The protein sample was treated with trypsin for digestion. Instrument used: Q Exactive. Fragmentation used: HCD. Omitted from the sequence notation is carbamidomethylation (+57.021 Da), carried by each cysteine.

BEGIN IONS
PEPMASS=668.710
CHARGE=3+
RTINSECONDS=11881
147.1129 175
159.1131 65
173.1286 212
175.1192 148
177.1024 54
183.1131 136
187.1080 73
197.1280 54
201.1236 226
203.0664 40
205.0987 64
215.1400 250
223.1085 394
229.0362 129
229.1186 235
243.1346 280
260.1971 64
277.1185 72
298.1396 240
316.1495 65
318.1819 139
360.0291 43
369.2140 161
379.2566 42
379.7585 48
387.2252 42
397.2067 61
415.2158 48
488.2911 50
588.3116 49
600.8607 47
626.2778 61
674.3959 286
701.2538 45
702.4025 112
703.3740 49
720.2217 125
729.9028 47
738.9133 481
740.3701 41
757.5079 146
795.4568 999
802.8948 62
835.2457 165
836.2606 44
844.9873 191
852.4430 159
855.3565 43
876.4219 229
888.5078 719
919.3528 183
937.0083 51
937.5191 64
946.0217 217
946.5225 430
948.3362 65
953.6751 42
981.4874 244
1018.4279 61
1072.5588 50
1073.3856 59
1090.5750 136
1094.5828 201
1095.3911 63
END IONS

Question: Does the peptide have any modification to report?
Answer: Negative.

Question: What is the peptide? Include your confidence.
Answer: LDSVIEFSIQDSLLIRR - very strong

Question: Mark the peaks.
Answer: 159.1131 is int(SV-CO), 175.1192 is y1, 187.1080 is int(SV), 201.1236 is a2, 203.0664 is int(DS), 215.1400 is int(IE-CO), 229.1186 is b2, 243.1346 is int(IE), 277.1185 is int(EF), 298.1396 is b3-H2O, 316.1495 is b3, 379.2566 is y6++, 387.2252 is a4, 397.2067 is b4-H2O, 415.2158 is b4, 600.8607 is y10++, 674.3959 is y11++, 729.9028 is y12-H2O++, 738.9133 is y12++, 757.5079 is y6, 795.4568 is y13++, 844.9873 is y14++, 888.5078 is y15++, 937.0083 is y16-H2O++, 946.0217 is y16++, 946.5225 is y16++ iso1

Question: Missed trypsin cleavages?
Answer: 1 (after R16).

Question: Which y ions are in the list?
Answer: y1, y6, y10, y11, y12, y13, y14, y15 and y16.

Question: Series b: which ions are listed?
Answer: b2, b3 and b4.